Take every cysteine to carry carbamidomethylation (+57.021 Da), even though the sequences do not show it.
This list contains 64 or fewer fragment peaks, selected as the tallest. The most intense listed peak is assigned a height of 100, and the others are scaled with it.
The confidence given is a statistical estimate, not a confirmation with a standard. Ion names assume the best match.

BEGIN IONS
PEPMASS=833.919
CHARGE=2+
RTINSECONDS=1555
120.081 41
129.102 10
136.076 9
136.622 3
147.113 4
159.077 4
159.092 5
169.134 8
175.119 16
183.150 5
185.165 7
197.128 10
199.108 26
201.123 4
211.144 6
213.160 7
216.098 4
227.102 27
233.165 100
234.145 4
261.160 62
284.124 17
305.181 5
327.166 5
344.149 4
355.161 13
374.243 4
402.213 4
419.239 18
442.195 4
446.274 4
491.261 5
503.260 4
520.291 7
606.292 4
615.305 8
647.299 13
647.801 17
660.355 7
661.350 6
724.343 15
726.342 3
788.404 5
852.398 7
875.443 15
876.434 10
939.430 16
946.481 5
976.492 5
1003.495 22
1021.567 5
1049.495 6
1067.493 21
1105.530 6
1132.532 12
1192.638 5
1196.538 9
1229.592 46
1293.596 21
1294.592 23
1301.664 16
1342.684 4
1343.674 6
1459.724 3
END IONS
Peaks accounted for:
y(1): 175.12
y(3): 419.24
y(4): 520.29
y(6): 724.34
y(7): 852.40
y(8): 939.43
y(10): 1067.49
y(11): 1196.54
y(12): 1293.60
y(12)++: 647.30
b(2): 261.16
b(3): 374.24
y(3)-NH3: 402.21
y(4)-NH3: 503.26
y(7)-CH4SO: 788.40
y(8)-CH4SO: 875.44
y(10)-CH4SO: 1003.50
y(10)-H2O: 1049.50
y(11)-CH4SO: 1132.53
y(12)-CH4SO: 1229.59
a(2): 233.17
int AS: 159.08
int LP-CO: 183.15
int TP: 199.11
int LP: 211.14
int SQ: 216.10
int PE: 227.10
int PEG: 284.12
int PEGA: 355.16
int PEGAS: 442.20
immonium F: 120.08
y(12)++ M+1: 647.80
y(12) M+1: 1294.59
Top candidate: FILPEGASQGM[Oxidation]TPFR - very strong, 99%
Modified residues: oxidation on M11 | Elemental formula: C75H115N19O22S | Matched intensity: 77% | Backbone bonds with an ion: 10 of 14 | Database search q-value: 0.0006

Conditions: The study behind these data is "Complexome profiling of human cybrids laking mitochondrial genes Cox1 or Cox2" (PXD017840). Taxon: Homo sapiens. Sample details: run type: fraction series; strain: 143B osteosarcoma-derived cybrid; genotype: lacking mitochondrial MT-CO2 (Cox2); extract: blue-native gel slice, in-gel tryptic digest; fraction: 36. The enzyme used for digestion was trypsin. Fragment spectra were generated by HCD and measured on Q Exactive.